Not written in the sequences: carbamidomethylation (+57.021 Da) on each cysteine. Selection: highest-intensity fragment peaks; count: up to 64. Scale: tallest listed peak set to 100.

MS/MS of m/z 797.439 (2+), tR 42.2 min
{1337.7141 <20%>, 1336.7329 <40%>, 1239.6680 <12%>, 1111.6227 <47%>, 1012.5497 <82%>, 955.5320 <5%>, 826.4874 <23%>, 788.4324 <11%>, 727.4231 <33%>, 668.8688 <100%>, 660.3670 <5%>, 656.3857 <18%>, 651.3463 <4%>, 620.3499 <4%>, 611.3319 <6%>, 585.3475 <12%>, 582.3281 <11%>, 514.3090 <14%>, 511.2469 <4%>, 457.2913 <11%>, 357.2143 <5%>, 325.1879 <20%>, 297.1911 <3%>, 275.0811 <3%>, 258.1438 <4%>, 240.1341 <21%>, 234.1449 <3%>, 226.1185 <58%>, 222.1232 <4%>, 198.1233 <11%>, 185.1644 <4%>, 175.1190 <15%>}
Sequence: EKPQVGEVAAAGPGKR
Estimated confidence: confident, 99%
PTMs: none | Theoretical neutral mass: 1592.8635 Da | Share of listed intensity explained: 92% | Backbone bonds with an ion: 12 of 15 | Precursor neutral mass: 1592.863 Da | Order taken from the database: E1-K2, P13-K15
Peak labels: [(175.1190, "y1"), (198.1233, "internal PQ-CO"), (226.1185, "internal PQ"), (240.1341, "b2-H2O"), (258.1438, "b2"), (325.1879, "internal PQV"), (457.2913, "y4"), (514.3090, "y5"), (582.3281, "b5"), (585.3475, "y6"), (611.3319, "y13-H2O^2"), (620.3499, "y13^2"), (656.3857, "y7"), (660.3670, "y14-NH3^2"), (668.8688, "y14^2"), (727.4231, "y8"), (788.4324, "precursor-H2O^2"), (826.4874, "y9"), (955.5320, "y10"), (1012.5497, "y11"), (1111.6227, "y12"), (1239.6680, "y13"), (1336.7329, "y14")]

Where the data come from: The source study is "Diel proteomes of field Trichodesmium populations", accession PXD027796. Sample details: organism: Trichodesmium; material: colonies of mixed morphology; setting: open ocean surface, subtropical Atlantic; extract: SDS protein extract, tryptic digest. The proteins had been digested by trypsin. Spectra were acquired on Q Exactive HF.